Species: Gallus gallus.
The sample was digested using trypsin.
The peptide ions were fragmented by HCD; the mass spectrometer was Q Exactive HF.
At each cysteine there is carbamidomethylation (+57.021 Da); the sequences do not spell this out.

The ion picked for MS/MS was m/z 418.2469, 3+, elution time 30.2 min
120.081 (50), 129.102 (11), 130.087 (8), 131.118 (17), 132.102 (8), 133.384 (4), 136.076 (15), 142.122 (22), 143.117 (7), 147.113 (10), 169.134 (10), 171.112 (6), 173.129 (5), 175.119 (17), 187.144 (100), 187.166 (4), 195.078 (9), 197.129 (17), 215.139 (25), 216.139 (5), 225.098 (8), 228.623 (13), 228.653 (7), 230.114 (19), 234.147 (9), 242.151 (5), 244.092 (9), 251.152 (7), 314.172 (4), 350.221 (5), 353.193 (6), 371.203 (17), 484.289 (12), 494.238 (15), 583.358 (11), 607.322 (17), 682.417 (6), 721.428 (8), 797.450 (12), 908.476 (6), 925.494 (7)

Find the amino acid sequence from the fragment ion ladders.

For precursor m/z 418.2469 and charge 3+: neutral mass 1251.719 Da.

Starting from water plus a proton (19.018), the y series reads from the C-terminus:
y1 147.113: +128.095 = K
y2 234.147: +87.034 = S
y3 371.203: +137.056 = H
y4 484.289: +113.086 = L/I
y5 583.358: +99.069 = V
y6 682.417: +99.059 = V
y7 797.450: +115.033 = D
y8 925.494: +128.044 = Q
Delta mass, final y ion to intact peptide (MH+): 327.23 = a stretch that the mass alone does not identify

Reading, N- to C-terminus: [327.23]QDVVLHSK (unresolved stretches are given as masses). Mass does not tell L from I, so L stands for either.

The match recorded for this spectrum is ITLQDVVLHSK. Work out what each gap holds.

ITL accounts for the 327.23 gap (calc. 327.216).
The peptide's calculated mass is 1251.719 Da.

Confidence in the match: 99%
Identified fragments:
129.10,y1-H2O
130.09,y1-NH3
147.11,y1
187.14,a2
197.13,b2-H2O
215.14,b2
225.10,HS internal
234.15,y2
242.15,LQ internal
244.09,QD internal
251.15,LH internal
314.17,DVV internal
350.22,VLH internal
353.19,y3-H2O
371.20,y3
484.29,y4
583.36,y5
682.42,y6
797.45,y7
908.48,y8-NH3
925.49,y8